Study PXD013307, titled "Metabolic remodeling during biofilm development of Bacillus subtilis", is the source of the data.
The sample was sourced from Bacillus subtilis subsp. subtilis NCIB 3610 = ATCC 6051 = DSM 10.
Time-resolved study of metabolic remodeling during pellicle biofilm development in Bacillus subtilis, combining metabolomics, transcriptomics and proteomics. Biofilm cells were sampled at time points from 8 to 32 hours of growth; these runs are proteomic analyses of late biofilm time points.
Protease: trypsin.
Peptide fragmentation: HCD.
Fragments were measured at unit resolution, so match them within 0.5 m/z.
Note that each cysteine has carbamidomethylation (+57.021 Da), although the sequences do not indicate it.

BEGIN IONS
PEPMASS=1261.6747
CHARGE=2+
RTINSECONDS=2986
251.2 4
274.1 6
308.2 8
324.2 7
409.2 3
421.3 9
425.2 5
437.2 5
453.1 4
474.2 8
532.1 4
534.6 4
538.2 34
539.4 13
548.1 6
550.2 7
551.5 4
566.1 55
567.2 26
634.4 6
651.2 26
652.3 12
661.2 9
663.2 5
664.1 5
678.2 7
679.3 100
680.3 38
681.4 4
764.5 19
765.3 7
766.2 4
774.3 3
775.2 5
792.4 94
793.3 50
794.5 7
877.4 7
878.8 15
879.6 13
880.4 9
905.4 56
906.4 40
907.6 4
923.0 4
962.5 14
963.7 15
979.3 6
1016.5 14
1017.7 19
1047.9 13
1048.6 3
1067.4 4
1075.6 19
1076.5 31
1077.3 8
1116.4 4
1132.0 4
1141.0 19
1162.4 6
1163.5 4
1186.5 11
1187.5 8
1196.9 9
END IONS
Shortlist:
* IEEGHLLIGLSSSGLHSNGFSLVR	98%
PTMs: none; Elemental formula: C111H180N32O35; Precursor error: +2.4 ppm; Bond coverage: 12 of 23; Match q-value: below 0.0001; Source protein: Phosphoribosylformylglycinamidine cyclo-ligase (purM, P12043); Position in protein: 172-195; Protein's organism: Bacillus subtilis; Measured neutral mass: 2521.335 Da
Annotated peaks:
274.1	y2
474.2	y4
538.2	a5
548.1	b5-H2O
566.1	b5
567.2	b5 M+1
651.2	a6
661.2	b6-H2O
678.2	y6
679.3	b6
680.3	b6 M+1
764.5	a7
792.4	y7 or b7
877.4	a8
905.4	b8
906.4	b8 M+1
962.5	b9
1016.5	y9
1075.6	b10
1076.5	y21++
1141.0	y22++
1186.5	y11
1187.5	y11 M+1